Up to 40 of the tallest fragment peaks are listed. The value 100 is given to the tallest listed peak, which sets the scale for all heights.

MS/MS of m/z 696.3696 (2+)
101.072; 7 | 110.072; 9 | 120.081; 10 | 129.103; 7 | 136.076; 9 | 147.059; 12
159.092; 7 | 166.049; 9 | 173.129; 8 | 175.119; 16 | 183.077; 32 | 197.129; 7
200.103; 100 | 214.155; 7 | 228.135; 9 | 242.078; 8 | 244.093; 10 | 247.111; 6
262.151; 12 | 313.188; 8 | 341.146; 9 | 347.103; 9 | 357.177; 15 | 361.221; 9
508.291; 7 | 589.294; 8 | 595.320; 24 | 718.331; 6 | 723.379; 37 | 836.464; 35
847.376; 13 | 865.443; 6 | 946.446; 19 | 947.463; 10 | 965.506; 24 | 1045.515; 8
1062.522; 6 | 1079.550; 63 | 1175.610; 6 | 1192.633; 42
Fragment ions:
175.12 → y1 +R
262.15 → y2 +S
361.22 → y3 +V
508.29 → y4 +F
595.32 → y5 +S
723.38 → y6 +Q
836.46 → y7 +L
965.51 → y8 +E
1079.55 → y9 +N
1192.63 → y10 +I
200.10 → b2 +AQ
313.19 → b3 +I
1062.52 → y9-NH3
1175.61 → y10-NH3
183.08 → b2-NH3
228.14 → int IN
244.09 → int NE
357.18 → int INE
101.07 → imm Q
120.08 → imm F
Peptide call: AQINELQSFVSR
Probability correct: 0.99
Elemental formula: C60H98N18O20
Matched intensity: 73%
Cleavages seen: 10 of 11
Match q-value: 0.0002
Neutral mass: 1390.725 Da
Residues whose order the peaks leave open: A1-Q2

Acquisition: Proteolysis was carried out with trypsin. Analysis was carried out on Q Exactive.